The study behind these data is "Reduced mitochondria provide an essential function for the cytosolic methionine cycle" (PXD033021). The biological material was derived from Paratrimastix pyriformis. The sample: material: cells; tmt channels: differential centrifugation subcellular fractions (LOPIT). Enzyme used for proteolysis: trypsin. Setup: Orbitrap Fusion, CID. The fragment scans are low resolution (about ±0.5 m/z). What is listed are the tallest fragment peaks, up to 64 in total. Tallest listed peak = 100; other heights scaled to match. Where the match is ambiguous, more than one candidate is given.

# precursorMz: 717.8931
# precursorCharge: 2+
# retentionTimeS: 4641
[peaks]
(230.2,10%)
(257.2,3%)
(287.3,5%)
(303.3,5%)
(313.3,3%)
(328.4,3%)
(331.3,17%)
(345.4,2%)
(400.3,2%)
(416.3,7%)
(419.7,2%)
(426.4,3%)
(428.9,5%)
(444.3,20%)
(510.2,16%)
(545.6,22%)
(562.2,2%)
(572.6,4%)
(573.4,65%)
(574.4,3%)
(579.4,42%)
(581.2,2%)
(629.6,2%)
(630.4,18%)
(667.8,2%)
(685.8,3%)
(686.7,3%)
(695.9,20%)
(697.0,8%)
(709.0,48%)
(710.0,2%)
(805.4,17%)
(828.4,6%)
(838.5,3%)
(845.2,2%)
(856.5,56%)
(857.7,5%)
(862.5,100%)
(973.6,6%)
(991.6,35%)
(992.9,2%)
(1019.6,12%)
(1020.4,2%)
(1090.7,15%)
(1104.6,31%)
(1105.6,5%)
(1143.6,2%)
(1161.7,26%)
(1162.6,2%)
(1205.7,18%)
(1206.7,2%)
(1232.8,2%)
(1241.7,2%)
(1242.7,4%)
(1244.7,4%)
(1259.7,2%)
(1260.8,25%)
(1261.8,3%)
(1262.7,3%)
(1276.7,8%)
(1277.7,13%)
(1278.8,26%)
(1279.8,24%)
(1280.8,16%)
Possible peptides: {"(tmt)-TLEGPEYAAVR": "99%"}
PTMs: a TMT 6/10/11-plex tag on the N-terminus | From protein: N-acylglucosamine 2-epimerase (PAPYR_3440, A0ABQ8UMJ9) | Protein positions: 284-294 | Measured neutral mass: 1433.772 Da | Order taken from the database: P5-E6
Assigned peaks: y2-NH3 = 257.2, a1 = 303.3, b1 = 331.3, y3 = 345.4, b2-H2O = 426.4, b2 = 444.3, b3 = 573.4, b3+i = 574.4, y5 = 579.4, b4 = 630.4, precursor-H2O^2 = 709.0, y7 = 805.4, b6-H2O = 838.5, b6 = 856.5, b6+i = 857.7, y8 = 862.5, y9-H2O = 973.6, y9 = 991.6, b7 = 1019.6, b7+i = 1020.4, b8 = 1090.7, y10 = 1104.6, y10+i = 1105.6, b9-H2O = 1143.6, b9 = 1161.7, b9+i = 1162.6, b10-H2O = 1242.7, b10 = 1260.8, b10+i = 1261.8